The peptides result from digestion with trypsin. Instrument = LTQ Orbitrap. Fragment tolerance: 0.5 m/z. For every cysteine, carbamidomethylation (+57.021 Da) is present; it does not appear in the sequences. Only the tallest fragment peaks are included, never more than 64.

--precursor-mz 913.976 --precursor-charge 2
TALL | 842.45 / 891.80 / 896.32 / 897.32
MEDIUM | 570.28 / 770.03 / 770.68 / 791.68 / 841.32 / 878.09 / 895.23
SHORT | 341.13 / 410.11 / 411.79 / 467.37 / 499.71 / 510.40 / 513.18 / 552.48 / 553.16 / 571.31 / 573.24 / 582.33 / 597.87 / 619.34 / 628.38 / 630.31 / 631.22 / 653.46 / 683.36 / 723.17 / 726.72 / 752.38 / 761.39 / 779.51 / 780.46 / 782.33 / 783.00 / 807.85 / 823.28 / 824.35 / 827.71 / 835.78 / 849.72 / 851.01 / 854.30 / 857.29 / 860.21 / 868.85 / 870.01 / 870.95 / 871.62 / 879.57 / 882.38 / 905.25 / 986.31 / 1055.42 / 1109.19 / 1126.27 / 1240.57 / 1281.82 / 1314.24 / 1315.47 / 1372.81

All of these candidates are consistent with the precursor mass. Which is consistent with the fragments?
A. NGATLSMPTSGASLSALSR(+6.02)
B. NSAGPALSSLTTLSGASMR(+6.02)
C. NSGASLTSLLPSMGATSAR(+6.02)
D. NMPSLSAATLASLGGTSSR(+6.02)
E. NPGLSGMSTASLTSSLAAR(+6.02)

(D)
b and y ions matched to peaks: 2 for A, 1 for B, 3 for C, 12 for D and 4 for E.

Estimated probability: 99%
Peaks accounted for: {"y5+": 513.18, "y6+ +G": 570.28, "y9+ +ASL": 841.32, "y11+ +TL": 1055.42, "y17++": 791.68, "b6+": 630.31, "b10+": 986.31, "y6-NH3+": 553.16, "y8-H2O+": 752.38, "y9-H2O+": 823.28, "y9-NH3+": 824.35, "y17-H2O++": 782.33, "b13-NH3+": 1240.57, "precursor-H2O++": 905.25, "y6+ isotope": 571.31}